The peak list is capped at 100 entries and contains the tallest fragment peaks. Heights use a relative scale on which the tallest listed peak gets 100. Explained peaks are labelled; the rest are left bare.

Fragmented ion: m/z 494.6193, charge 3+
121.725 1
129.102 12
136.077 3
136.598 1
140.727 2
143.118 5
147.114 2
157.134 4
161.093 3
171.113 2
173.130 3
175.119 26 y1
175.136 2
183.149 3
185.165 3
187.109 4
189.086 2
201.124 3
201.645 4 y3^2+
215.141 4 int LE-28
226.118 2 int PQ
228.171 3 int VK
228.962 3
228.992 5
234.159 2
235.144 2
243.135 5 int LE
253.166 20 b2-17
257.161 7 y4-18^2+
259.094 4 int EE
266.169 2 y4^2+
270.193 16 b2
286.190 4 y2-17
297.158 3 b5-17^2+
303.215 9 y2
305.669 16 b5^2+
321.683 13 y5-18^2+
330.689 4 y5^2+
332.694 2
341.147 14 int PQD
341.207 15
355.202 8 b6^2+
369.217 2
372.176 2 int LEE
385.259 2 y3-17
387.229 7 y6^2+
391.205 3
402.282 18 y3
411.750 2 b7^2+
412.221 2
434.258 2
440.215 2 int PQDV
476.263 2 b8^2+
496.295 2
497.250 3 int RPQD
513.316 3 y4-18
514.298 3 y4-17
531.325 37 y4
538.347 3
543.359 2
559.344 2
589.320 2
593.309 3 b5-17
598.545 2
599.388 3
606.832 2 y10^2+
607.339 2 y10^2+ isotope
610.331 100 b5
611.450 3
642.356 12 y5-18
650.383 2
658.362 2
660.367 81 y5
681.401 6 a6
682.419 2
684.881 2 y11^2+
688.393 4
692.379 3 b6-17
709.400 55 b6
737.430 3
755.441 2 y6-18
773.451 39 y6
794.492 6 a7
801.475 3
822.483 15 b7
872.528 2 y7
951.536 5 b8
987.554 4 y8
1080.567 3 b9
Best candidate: IRPQDVLEEVKR
Confidence: 99%
Other candidates: nothing close
Modified residues: none; Chemical formula: C64H112N20O20; Monoisotopic mass: 1480.8362 Da; Error: -0.1 ppm; Share of listed intensity explained: 82%; Bonds covered: 10 of 11; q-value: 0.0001; Measured neutral mass: 1480.836 Da; Order not shown by the fragments: P3-Q4

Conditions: Recorded for this sample: organism: Metallosphaera javensis; material: whole cells; treatment: none (host monoculture). The proteins had been digested by trypsin. These are HCD spectra acquired on Orbitrap Exploris 480.